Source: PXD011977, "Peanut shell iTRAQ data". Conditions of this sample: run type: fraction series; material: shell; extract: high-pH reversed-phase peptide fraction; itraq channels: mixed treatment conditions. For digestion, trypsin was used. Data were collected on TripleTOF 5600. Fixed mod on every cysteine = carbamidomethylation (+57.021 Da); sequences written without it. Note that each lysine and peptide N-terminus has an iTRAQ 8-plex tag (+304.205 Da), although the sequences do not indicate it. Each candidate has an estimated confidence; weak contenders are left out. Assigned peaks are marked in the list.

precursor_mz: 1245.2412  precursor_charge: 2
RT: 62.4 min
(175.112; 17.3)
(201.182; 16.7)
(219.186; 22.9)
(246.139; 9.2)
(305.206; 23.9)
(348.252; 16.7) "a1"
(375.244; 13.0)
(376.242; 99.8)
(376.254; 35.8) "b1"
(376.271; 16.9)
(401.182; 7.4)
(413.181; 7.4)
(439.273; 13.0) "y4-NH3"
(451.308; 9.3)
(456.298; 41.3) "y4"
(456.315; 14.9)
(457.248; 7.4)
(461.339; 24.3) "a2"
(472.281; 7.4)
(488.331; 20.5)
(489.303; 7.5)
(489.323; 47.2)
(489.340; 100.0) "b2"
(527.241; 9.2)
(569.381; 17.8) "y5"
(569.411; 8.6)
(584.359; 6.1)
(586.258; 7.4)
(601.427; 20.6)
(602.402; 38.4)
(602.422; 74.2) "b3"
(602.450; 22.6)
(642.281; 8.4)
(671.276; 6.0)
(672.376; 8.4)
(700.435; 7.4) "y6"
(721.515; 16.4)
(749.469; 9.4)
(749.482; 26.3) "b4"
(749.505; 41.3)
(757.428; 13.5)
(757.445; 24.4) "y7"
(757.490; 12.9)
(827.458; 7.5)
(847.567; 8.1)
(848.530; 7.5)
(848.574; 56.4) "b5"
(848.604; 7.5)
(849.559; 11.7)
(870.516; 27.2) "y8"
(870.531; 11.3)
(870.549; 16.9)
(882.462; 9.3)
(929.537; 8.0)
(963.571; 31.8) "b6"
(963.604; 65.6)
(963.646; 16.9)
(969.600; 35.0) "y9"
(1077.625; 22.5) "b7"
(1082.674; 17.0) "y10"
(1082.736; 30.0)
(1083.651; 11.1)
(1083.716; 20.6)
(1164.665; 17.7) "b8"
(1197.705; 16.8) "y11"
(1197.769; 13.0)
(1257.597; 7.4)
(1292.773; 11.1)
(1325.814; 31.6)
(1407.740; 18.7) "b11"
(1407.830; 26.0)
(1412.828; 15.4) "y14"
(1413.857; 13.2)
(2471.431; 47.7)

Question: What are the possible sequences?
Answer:
* ALLFVDNSGADIVLGMLPLAR	very high, 99%

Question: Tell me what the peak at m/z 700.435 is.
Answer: Ion: y6. m/z: 700.435. Corresponds to the last 6 residues (MLPLAR), charge 1+.

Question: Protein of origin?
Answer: Pantothenate kinase 2 (Ahy_B10g105304, A0A444X7N7), residues 768 to 788; number of other genes with the same peptide: 3.